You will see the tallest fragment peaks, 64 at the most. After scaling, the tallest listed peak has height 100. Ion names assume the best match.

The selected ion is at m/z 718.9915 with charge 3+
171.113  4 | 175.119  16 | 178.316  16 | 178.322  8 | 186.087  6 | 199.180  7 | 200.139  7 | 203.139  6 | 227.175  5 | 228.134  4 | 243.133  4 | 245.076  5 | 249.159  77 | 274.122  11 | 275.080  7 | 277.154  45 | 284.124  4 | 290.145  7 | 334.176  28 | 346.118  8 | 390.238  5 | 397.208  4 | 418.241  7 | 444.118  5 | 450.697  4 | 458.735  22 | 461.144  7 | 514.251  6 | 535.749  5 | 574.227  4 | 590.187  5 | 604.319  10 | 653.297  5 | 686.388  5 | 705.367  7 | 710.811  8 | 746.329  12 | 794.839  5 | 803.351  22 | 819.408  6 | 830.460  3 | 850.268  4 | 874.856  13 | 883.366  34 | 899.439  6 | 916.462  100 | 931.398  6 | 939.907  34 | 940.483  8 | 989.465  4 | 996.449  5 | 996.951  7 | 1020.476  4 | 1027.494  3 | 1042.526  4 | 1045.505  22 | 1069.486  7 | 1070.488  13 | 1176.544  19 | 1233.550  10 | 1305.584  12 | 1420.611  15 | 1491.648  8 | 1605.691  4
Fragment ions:
| m/z | ion |
|---|---|
| 175.119 | y1 |
| 186.087 | NA internal |
| 199.180 | LL-CO internal |
| 227.175 | LL internal |
| 245.076 | DE internal |
| 249.159 | a2 |
| 274.122 | LC[+57.0215] internal |
| 275.080 | C[+57.0215]N internal |
| 277.154 | b2 |
| 290.145 | y2 |
| 346.118 | C[+57.0215]NA internal |
| 390.238 | b3 |
| 418.241 | y3 |
| 458.735 | y7++ |
| 461.144 | C[+57.0215]NAD internal |
| 514.251 | y8-H2O++ |
| 604.319 | y4 |
| 653.297 | y10++ |
| 705.367 | y5 |
| 710.811 | y11++ |
| 746.329 | y12++ |
| 794.839 | y13-NH3++ |
| 803.351 | y13++ |
| 819.408 | y6 |
| 874.856 | y14-NH3++ |
| 883.366 | y14++ |
| 899.439 | y7-NH3 |
| 916.462 | y7 |
| 931.398 | y15-NH3++ |
| 939.907 | y15++ |
| 996.449 | y16++ |
| 996.951 | y16++ isotope |
| 1027.494 | y8-H2O |
| 1045.505 | y8 |
| 1176.544 | y9 |
| 1305.584 | y10 |
| 1420.611 | y11 |
| 1491.648 | y12 |
| 1605.691 | y13 |
Hits:
1) YLLC[+57.0215]NADEMEPNTWKDR (confidence 0.99)
PTMs: carbamidomethylation on C4 | Molecular formula: C92H139N25O31S2 | Calculated mass: 2153.9510 Da | Matched intensity: 78% | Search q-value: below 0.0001 | Measured neutral mass: 2153.953 Da | Order not shown by the fragments: none

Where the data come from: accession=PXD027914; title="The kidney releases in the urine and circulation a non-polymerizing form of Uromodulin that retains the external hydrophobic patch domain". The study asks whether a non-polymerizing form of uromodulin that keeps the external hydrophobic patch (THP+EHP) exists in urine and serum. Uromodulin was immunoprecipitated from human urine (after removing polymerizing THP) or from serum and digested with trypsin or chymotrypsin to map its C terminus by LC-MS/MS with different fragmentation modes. The sample: organism: Homo sapiens; method: Orbitrap Fusion Lumos, trypsin digest, EThcD. Digested with trypsin. Method used for fragmentation: HCD.